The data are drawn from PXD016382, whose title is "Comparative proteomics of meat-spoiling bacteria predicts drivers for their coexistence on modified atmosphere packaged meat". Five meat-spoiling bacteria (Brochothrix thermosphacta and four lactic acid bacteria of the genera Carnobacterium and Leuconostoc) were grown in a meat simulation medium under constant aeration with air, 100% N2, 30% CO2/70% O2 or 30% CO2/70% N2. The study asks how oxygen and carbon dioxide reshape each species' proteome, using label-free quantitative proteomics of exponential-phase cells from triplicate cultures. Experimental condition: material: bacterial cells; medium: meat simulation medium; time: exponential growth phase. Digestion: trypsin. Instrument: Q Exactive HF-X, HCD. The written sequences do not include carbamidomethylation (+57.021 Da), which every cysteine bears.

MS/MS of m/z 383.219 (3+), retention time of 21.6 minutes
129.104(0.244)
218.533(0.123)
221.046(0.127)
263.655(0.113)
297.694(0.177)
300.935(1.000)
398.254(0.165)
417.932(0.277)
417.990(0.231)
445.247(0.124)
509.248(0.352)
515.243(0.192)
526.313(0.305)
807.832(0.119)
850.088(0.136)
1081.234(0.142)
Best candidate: IRQQLSQM(ox)K
Confidence in the match: 90%
Monoisotopic mass: 1146.6179 Da | Bonds covered: 3 of 8 | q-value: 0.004 | Precursor neutral mass: 1146.635 Da
Peak labels:
- y4, 509.248
- b3 +IRQ, 398.254
- b4 +Q, 526.313
- b4++, 263.655